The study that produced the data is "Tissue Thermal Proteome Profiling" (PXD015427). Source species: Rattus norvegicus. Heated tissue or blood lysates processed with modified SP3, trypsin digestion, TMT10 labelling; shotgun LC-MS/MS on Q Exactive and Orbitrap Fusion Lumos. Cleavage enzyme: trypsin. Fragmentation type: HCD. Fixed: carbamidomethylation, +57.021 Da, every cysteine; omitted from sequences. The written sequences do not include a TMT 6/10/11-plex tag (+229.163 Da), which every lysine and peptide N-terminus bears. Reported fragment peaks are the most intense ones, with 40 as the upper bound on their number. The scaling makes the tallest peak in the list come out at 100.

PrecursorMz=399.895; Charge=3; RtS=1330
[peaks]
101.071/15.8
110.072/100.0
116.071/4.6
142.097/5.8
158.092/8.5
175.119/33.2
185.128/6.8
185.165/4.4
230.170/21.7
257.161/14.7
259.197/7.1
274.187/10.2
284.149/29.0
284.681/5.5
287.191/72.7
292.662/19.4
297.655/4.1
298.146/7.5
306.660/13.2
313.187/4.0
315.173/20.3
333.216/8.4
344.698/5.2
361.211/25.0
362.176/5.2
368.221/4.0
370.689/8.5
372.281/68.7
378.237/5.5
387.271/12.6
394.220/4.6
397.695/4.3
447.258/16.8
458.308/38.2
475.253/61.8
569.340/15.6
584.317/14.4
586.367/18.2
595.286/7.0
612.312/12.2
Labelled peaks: 101.071 = immonium Q; 110.072 = immonium H; 158.092 = y1-NH3; 175.119 = y1; 185.128 = int AL; 230.170 = whole tag; 257.161 = y2-NH3; 274.187 = y2; 297.655 = b3-H2O 2+; 298.146 = b3-NH3 2+; 306.660 = b3 2+; 313.187 = int QAL; 333.216 = a1; 361.211 = b1; 362.176 = b4-NH3 2+; 370.689 = b4 2+; 387.271 = y3; 394.220 = precursor-NH3 3+; 397.695 = b5-NH3 2+; 447.258 = a2; 458.308 = y4; 475.253 = b2; 569.340 = y5-NH3; 584.317 = a3; 586.367 = y5; 595.286 = b3-NH3; 612.312 = b3
Plausible peptides:
1) MNHQALVR - 99%
Explained intensity: 66%; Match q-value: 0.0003; Measured neutral mass: 1196.663 Da